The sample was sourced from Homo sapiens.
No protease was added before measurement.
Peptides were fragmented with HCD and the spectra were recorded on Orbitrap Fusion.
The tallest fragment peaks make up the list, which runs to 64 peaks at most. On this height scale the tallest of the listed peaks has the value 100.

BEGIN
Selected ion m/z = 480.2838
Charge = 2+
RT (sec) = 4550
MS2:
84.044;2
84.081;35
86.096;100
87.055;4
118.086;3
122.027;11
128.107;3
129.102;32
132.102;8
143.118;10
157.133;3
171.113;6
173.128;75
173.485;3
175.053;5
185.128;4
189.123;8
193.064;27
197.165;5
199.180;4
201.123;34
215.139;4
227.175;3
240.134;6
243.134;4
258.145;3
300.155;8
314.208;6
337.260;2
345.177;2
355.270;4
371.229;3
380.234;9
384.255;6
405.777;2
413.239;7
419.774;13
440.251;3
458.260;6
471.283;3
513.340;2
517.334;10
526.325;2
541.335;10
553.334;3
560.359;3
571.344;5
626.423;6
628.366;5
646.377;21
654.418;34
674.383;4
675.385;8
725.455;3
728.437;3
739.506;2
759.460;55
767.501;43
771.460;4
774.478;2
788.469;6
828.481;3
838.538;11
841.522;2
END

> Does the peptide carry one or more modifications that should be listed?
No, none to report.

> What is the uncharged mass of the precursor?
From (m/z − 1.00728) × 2 we get 958.553 Da.

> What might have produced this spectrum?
{"KLLGEIIAC": "firm"}

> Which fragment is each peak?
y1 122.03; y2 193.06; b3 355.27; b5 541.34; b6 654.42; b7 767.50; b7(2+) 384.26; b8 838.54; b8(2+) 419.77; y2-H2O 175.05; b3-H2O 337.26; a5 513.34; a6 626.42; a7 739.51; prec-H2O(2+) 471.28; internal-LGE 300.16; internal-LLGE 413.24; imm E-H2O 84.04; imm K-NH3 84.08; imm L/I 86.10
Another precursor seems to contribute: SLLEKSLGL (2+), giving y1 132.10; y2 189.12; b2 201.12; b3 314.21; y5 517.33; b5 571.34; y6 646.38; y7 759.46; b7 771.46; b8 828.48